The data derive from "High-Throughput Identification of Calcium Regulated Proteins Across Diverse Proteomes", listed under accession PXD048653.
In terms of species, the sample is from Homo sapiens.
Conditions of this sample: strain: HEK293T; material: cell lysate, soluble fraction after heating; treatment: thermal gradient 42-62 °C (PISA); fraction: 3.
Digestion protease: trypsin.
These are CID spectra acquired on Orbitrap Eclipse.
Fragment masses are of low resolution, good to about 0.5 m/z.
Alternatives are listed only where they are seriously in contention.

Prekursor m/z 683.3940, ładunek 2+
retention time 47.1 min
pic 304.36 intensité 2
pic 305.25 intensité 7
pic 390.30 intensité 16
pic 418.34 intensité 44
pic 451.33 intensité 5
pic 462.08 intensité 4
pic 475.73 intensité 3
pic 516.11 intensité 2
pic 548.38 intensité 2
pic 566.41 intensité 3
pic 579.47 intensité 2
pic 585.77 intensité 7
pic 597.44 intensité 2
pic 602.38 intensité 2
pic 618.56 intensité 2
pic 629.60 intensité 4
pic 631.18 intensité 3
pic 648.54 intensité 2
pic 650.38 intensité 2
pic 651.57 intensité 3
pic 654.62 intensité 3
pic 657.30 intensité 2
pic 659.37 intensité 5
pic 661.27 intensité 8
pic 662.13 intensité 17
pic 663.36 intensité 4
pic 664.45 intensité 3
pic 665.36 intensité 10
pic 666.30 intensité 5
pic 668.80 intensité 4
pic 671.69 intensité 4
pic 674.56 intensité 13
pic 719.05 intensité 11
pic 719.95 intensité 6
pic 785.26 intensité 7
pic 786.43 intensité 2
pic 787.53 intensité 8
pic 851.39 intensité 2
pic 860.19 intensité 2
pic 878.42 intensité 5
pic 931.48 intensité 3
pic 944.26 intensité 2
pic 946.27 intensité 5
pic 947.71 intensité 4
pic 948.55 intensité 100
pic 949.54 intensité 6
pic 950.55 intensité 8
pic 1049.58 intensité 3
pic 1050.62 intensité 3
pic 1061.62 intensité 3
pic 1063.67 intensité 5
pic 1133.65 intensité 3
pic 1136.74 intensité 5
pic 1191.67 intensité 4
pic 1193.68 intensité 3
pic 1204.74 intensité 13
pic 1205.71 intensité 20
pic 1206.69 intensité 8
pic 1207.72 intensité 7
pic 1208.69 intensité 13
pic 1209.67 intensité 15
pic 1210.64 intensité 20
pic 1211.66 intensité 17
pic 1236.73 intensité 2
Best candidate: [TMTpro]-LPSGQYLQR
Confidence in the match: 99%
Other possibilities: none in contention
Mods: a TMTpro tag on the N-terminus
Formula: C55[13C]7H101N15[15N]2O17
Explained intensity: 42%
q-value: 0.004
Protein match: Leucine--tRNA ligase, mitochondrial (LARS2, Q15031)
Residues: 606-614
Taxon: Homo sapiens
Stretches of unproven order: P2-S3
Matched peaks:
- 579.47: y(4)
- 948.55: y(8)
- 418.34: b(1) +[TMTpro]-L
- 602.38: b(3) +PS
- 659.37: b(4) +G
- 787.53: b(5) +Q
- 950.55: b(6) +Y
- 1063.67: b(7) +L
- 1191.67: b(8) +Q
- 931.48: y(8)-NH3
- 390.30: a(1)
- 674.56: precursor-H2O++
- 949.54: y(8) iso1